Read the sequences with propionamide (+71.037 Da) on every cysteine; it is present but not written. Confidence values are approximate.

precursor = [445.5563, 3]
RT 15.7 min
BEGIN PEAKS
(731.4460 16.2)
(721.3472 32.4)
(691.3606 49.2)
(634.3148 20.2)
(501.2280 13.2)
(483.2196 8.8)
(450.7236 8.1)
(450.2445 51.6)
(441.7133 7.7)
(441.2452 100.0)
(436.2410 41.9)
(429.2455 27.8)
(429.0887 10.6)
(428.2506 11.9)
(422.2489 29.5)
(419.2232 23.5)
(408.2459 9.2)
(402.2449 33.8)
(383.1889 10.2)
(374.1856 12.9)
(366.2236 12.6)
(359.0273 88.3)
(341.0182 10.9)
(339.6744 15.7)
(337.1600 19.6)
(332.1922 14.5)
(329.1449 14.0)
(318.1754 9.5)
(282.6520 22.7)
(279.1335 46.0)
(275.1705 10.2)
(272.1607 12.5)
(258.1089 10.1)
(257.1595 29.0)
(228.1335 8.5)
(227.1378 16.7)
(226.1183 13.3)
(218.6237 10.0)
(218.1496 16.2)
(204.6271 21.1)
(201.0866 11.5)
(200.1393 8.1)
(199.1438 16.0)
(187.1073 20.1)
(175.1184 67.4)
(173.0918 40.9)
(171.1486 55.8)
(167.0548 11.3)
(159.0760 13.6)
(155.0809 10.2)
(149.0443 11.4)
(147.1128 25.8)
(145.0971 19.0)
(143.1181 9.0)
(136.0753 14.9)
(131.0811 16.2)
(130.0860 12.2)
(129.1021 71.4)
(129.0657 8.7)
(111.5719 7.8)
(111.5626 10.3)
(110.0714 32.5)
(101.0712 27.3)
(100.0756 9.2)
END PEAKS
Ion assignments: {"y(1)": 147.1128, "y(2)^2": 131.0811, "y(3)": 318.1754, "y(4)": 419.2232, "y(6)": 634.3148, "y(7)": 721.3472, "b(2)": 173.0918, "b(5)": 501.2280, "y(1)-H2O": 129.1021, "y(1)-NH3": 130.0860, "b(2)-H2O": 155.0809, "b(3)-H2O": 226.1183, "b(5)-H2O": 483.2196, "a(2)": 145.0971, "immonium Q": 101.0712}
Candidates, best first:
- ATAEQISSQTGNK | 0.99
Formula: C53H91N17O23 | Calculated monoisotopic mass: 1333.6474 Da | Precursor mass error: -0.2 ppm | Backbone bonds with an ion: 8 of 12 | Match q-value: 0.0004 | Protein: 2,4-dienoyl-CoA reductase [(3E)-enoyl-CoA-producing], mitochondrial (DECR1, A0A3Q1LNW7) | Position in protein: 92-104 | Measured neutral mass: 1333.647 Da | Residues the ladder does not order: A1-T2, A3-Q5, S8-Q9

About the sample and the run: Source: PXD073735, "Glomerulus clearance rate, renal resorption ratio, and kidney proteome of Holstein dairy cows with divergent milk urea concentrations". Taxonomy: Bos taurus. Experimental condition: strain: German Holstein; material: kidney cortex and medulla; medium: total mixed ration, 15% crude protein. Protease for the digest: trypsin. Recorded on Q Exactive HF.